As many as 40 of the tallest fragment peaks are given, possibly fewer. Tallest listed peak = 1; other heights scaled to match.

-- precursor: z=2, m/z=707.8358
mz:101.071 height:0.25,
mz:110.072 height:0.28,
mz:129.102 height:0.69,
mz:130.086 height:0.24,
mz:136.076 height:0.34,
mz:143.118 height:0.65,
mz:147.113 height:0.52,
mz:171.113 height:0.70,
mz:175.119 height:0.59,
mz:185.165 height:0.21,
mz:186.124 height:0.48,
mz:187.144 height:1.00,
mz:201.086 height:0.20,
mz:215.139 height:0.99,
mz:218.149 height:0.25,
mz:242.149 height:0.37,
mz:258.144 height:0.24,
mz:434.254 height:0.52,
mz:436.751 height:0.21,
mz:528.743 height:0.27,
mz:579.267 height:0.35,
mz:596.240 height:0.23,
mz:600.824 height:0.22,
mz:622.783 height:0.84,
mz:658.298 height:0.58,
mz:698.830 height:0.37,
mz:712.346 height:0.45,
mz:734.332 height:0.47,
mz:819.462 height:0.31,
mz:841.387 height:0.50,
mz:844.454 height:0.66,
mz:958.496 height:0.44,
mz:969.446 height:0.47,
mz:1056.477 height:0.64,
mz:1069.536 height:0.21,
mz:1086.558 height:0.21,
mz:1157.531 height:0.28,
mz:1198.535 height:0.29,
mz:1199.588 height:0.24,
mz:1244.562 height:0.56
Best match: VASTSQEYDKMR - high, 99%
Modifications: none
Chemical formula: C58H95N17O22S
Precursor mass error: +0.9 ppm
Cleavages seen: 9 of 11
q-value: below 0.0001
Protein's organism: Homo sapiens
Precursor neutral mass: 1413.657 Da
Fragment matches:
m/z 101.071: imm Q
m/z 136.076: imm Y
m/z 143.118: a2
m/z 171.113: b2
m/z 175.119: y1
m/z 258.144: b3
m/z 434.254: y3
m/z 528.743: y8 2+
m/z 579.267: y9 2+
m/z 622.783: y10 2+
m/z 658.298: y11 2+
m/z 698.830: precursor-H2O 2+
m/z 712.346: y5
m/z 841.387: y6
m/z 969.446: y7
m/z 1056.477: y8
m/z 1157.531: y9
m/z 1244.562: y10

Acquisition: Organisms in this study: Homo sapiens and Mus musculus. The proteins underwent trypsin digestion. Acquired on Q Exactive.